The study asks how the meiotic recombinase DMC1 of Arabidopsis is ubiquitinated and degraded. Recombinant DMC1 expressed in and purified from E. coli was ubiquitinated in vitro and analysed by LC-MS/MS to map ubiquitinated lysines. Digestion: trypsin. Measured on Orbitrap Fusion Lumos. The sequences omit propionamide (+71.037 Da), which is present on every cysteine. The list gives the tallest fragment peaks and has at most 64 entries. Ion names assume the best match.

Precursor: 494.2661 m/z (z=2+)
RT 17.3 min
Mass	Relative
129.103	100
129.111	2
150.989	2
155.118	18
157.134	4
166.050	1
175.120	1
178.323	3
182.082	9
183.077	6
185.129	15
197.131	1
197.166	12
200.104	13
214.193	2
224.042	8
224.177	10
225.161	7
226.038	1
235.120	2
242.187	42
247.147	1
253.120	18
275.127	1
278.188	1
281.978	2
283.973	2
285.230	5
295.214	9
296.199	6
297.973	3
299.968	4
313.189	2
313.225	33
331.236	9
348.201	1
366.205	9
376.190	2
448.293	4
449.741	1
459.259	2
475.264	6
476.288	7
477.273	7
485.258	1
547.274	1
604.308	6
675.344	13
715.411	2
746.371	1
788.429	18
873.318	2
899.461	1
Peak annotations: {"175.120": "y1", "183.077": "b2-NH3", "200.104": "b2", "313.189": "b3", "449.741": "y8-H2O++", "475.264": "y4", "485.258": "parent-H2O++", "604.308": "y5", "675.344": "y6", "788.429": "y7", "899.461": "y8-NH3"}
Candidates:
1. AQLAEAQTR - 0.99
Calculated monoisotopic mass: 986.5145 Da
Bonds covered: 5 of 8
Specificity: one end was not made by the enzyme
Order not fixed by the main ion series: A1-Q2, A6-T8